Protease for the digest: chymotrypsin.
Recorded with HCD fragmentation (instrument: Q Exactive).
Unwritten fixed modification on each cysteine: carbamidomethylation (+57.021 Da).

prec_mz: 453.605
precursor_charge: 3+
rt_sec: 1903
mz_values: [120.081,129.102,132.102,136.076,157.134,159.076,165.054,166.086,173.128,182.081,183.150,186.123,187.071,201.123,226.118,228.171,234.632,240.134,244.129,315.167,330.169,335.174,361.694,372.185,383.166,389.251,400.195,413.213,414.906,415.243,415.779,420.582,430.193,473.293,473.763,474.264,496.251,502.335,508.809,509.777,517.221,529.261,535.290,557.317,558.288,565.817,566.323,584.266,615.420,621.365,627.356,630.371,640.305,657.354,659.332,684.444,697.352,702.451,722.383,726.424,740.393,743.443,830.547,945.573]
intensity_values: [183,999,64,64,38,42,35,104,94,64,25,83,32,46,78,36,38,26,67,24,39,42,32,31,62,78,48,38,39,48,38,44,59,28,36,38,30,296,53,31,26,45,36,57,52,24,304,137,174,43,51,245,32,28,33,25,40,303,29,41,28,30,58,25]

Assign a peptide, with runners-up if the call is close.
VKDADKSIIRTL
Posterior probability: 0.99

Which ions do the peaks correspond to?
| m/z | ion |
|---|---|
| 132.102 | y1 |
| 389.251 | y3 |
| 502.335 | y4 |
| 615.420 | y5 |
| 702.451 | y6 |
| 830.547 | y7 |
| 415.779 | y7^2 |
| 945.573 | y8 |
| 473.293 | y8^2 |
| 508.809 | y9^2 |
| 566.323 | y10^2 |
| 630.371 | y11^2 |
| 420.582 | y11^3 |
| 228.171 | b2 |
| 529.261 | b5 |
| 657.354 | b6 |
| 186.123 | y3-H2O^2 |
| 684.444 | y6-H2O |
| 557.317 | y10-H2O^2 |
| 621.365 | y11-H2O^2 |
| 315.167 | internal-KDA |
| 430.193 | internal-KDAD |